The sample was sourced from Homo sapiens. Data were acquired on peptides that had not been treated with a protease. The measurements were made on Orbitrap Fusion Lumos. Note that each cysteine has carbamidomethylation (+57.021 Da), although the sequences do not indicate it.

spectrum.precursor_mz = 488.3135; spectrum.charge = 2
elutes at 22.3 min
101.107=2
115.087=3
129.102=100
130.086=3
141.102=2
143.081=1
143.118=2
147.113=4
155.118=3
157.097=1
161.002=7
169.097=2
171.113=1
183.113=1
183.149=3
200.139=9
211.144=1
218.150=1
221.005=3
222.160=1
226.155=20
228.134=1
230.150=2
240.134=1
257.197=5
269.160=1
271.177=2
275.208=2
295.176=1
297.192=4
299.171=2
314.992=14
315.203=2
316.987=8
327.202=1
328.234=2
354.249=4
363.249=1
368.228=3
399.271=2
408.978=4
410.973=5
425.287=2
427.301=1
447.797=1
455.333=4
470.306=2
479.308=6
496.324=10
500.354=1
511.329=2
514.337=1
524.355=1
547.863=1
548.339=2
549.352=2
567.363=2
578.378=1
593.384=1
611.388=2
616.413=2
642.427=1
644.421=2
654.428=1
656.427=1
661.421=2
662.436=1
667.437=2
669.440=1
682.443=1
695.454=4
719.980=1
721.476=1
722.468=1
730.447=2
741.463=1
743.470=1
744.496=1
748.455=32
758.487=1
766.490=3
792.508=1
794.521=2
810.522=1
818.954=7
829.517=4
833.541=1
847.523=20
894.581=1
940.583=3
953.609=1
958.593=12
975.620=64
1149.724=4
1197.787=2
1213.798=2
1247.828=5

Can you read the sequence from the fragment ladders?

The precursor, m/z 488.3135 with charge state 2+, has neutral mass 974.612 Da.

y ladder (C-terminus first), start = water + proton (19.018):
y1 147.113: +128.095 = K
y2 218.150: +71.037 = A
y(n) 548.339: +330.189 = a gap that this step does not resolve
y(n) 661.421: +113.082 = L/I
y(n) 748.455: +87.034 = S
y(n) 847.523: +99.068 = V
From the last y ion to the whole peptide (MH+): 128.10 = K

b series (read from the N-terminus; start 1.007, a proton):
b(n) 315.203: +314.196 = a gap that this step does not resolve
b(n) 829.517: +514.314 = a gap that this step does not resolve
Remainder from the last b ion to MH+ minus water: 128.09 = K

Together the steps give KVSL<330.189>AK, with each open stretch written as its mass. L stands for leucine or isoleucine, which have the same mass.

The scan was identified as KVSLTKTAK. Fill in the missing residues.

330.189: TKT, 330.190 by calculation
Its calculated mass is 974.612 Da, and the precursor gives 974.612.

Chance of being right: 0.99
Peak annotations:
y1-H2O+	129.102
p+	975.620
y7+	748.455
y8+	847.523
y2-H2O+	200.139
p-H2O++	479.308
b3-H2O+	297.192
y1+	147.113
b8+	829.517
y1-NH3+	130.086
y5+	548.339
y6+	661.421
a1+	101.107
y7-H2O+	730.447
b3+	315.203
b2-NH3+	211.144
y2+	218.150